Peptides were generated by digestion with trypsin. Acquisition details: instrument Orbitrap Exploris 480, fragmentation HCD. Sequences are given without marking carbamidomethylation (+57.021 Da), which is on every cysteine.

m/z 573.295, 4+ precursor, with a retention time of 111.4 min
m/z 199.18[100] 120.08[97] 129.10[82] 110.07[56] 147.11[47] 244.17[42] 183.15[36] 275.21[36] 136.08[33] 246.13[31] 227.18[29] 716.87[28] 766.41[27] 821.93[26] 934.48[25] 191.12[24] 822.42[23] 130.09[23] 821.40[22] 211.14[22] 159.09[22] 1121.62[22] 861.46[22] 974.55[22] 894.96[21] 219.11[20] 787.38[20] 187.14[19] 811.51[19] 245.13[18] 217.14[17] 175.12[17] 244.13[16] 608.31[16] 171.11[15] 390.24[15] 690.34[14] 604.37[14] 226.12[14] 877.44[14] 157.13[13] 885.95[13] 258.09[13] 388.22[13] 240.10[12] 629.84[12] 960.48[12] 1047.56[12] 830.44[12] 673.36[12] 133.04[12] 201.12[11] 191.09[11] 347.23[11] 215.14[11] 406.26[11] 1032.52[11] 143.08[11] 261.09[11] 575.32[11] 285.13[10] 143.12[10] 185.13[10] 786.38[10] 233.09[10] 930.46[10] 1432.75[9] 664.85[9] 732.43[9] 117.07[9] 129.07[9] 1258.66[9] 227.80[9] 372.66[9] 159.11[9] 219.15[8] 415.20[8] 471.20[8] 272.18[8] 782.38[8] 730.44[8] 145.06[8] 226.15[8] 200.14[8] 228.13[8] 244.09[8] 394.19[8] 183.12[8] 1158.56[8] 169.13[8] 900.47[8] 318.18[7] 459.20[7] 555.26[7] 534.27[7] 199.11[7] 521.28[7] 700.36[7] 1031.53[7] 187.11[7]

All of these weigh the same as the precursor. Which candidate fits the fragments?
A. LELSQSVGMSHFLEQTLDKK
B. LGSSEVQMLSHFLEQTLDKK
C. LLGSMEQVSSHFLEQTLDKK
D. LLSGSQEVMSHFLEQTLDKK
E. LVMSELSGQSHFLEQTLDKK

The peptide is LLGSMEQVSSHFLEQTLDKK (C). Totals of matched b and y ions: 12 for A, 13 for B, 18 for C, 14 for D and 13 for E.

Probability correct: 90%
Explained peaks:
110.07	imm H
117.07	GS-CO internal
120.08	imm F
129.10	y1-H2O
130.09	y1-NH3
143.12	LG-CO internal
145.06	GS internal
147.11	y1
171.11	LG internal
187.11	y3-NH3 2+
187.14	TL-CO internal
199.18	a2
200.14	QV-CO internal
215.14	TL internal
227.18	b2
228.13	QV internal
233.09	ME-CO internal
244.13	DK internal
261.09	ME internal
275.21	y2
285.13	HF internal
390.24	y3
459.20	SSHF internal
604.37	y5
629.84	y10 2+
664.85	y11-NH3 2+
673.36	y11 2+
716.87	y12 2+
732.43	y6
766.41	y13 2+
821.93	y14-NH3 2+
830.44	y14 2+
861.46	y7
885.95	y15-H2O 2+
894.96	y15 2+
960.48	y16 2+
974.55	y8
1121.62	y9
1258.66	y10
1432.75	y12